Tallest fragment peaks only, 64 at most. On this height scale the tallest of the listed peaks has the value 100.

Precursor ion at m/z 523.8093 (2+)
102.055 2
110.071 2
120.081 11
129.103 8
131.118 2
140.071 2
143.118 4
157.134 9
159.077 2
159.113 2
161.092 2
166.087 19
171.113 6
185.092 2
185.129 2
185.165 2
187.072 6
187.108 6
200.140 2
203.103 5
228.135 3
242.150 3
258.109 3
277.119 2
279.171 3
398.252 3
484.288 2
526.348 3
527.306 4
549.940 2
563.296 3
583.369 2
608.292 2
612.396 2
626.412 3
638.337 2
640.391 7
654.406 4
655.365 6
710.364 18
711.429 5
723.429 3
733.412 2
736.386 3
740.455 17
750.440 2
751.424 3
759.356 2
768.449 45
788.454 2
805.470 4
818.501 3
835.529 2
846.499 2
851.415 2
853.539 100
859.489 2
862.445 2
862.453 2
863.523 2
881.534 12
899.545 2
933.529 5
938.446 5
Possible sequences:
1) IQRKGAGGIF - secure
Mods: none
Elemental formula: C47H79N15O12
Monoisotopic mass: 1045.6033 Da
Matched intensity: 63%
Cleavages seen: 9 of 9
Protein: Large ribosomal subunit protein uL2 (rpl-8, Q9XVF7)
Neutral mass: 1045.604 Da
Peptide ends: one end was not made by the enzyme
Peak labels: 120.081 [immonium F], 166.087 [y1], 228.135 [internal GGI], 242.150 [b2], 279.171 [y2], 398.252 [b3], 526.348 [b4], 583.369 [b5], 626.412 [a6], 654.406 [b6], 711.429 [b7], 740.455 [a8], 750.440 [b8-18], 751.424 [b8-17], 768.449 [b8], 805.470 [y8], 853.539 [a9], 863.523 [b9-18], 881.534 [b9], 933.529 [y9]

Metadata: The origin of the sample is Caenorhabditis elegans. Experimental condition: strain: syp-4::ha(ie29); gfp::cosa-1(meIs8); genotype: HA-tagged SYP-4, GFP-tagged COSA-1; material: meiotic nuclei from germline; time: young adult (48 hours after L1); medium: peptone-enriched nematode growth medium with E. coli OP50; treatment: bait: anti-HA antibody (SYP-4::HA); extract: anti-HA immunoprecipitation, in-gel digestion. Digest: chymotrypsin.